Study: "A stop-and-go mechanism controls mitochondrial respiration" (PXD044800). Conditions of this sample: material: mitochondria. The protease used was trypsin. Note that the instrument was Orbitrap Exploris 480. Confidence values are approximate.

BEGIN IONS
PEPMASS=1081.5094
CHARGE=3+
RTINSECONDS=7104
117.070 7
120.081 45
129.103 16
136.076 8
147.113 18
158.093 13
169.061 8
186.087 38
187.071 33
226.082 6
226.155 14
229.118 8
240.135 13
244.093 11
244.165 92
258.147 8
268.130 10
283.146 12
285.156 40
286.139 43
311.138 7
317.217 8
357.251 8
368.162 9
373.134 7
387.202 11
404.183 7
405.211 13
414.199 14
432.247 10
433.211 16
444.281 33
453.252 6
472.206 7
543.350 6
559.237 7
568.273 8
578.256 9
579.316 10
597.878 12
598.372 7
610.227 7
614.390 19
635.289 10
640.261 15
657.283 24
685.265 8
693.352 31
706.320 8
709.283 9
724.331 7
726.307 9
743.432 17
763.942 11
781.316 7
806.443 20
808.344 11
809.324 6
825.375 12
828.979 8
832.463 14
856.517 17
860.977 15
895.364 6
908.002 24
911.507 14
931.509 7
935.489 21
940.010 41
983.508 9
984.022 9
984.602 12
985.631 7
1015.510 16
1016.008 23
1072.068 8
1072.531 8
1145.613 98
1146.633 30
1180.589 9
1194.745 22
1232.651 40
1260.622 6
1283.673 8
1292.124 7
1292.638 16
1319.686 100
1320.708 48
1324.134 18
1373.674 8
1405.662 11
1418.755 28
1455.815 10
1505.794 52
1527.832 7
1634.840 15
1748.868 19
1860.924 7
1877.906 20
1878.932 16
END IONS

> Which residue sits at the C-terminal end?
That is lysine (K).

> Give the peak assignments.
147.11 -> y(1) | 244.17 -> y(2) | 357.25 -> y(3) | 444.28 -> y(4) | 543.35 -> y(5) | 614.39 -> y(6) | 743.43 -> y(7) | 856.52 -> y(8) | 984.60 -> y(9) | 1194.75 -> y(11) | 597.88 -> y(11)^2+ | 1455.82 -> y(13) | 763.94 -> y(14)^2+ | 832.46 -> y(15)^2+ | 860.98 -> y(16)^2+ | 911.51 -> y(17)^2+ | 940.01 -> y(18)^2+ | 1015.51 -> y(19)^2+ | 1072.07 -> y(20)^2+ | 1324.13 -> y(25)^2+ | 1405.66 -> y(26)^2+ | 187.07 -> b(2) | 286.14 -> b(3) | 433.21 -> b(4) | 724.33 -> b(7) | 129.10 -> y(1)-H2O | 226.16 -> y(2)-H2O | 828.98 -> y(16)-CH4SO^2+ | 931.51 -> y(18)-NH3^2+ | 983.51 -> y(19)-CH4SO^2+ | 1373.67 -> y(26)-CH4SO^2+ | 169.06 -> b(2)-H2O | 268.13 -> b(3)-H2O | 578.26 -> b(5)-H2O | 635.29 -> b(6)-H2O | 706.32 -> b(7)-H2O | 258.15 -> a(3) | 405.21 -> a(4) | 368.16 -> int(FYG) | 120.08 -> imm. F | 136.08 -> imm. Y | 1016.01 -> y(19)^2+ 13C

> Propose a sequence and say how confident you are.
  EGVFYGAC(cam)SELC(triox)GTGHANM(ox)PIKIEAVSLPK, 0.90

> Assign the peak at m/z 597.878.
m/z 597.878 = y(11)^2+; the last 11 residues (PIKIEAVSLPK), charge 2+.